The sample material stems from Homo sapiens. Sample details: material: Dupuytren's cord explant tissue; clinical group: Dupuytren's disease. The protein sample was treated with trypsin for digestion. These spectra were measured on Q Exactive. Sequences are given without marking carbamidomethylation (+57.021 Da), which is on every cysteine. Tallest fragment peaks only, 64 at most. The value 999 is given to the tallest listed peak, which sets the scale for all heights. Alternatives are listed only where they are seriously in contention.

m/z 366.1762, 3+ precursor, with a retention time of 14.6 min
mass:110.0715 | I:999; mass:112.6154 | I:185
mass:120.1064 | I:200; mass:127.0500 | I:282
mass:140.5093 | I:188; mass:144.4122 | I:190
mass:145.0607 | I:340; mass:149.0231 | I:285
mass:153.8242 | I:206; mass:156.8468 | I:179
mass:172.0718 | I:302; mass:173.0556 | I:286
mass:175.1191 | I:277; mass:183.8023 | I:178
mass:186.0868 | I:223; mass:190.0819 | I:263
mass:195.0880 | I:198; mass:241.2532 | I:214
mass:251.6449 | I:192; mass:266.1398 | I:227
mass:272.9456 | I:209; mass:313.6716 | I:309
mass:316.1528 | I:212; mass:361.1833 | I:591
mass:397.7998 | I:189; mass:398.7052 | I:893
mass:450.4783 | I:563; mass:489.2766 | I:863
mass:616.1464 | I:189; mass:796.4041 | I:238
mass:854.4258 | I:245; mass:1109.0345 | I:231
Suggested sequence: DGQP[+15.9949]GHKGER (75%)
Neutral mass: 1095.507 Da
Fragment ions: {"H immonium": 110.0715, "a2": 145.0607, "b2": 173.0556, "y1": 175.1191, "GQ internal": 186.0868, "GH internal": 195.0880, "y7+++": 266.1398, "y5++": 313.6716, "y3": 361.1833, "y7++": 398.7052, "y4": 489.2766, "y7": 796.4041}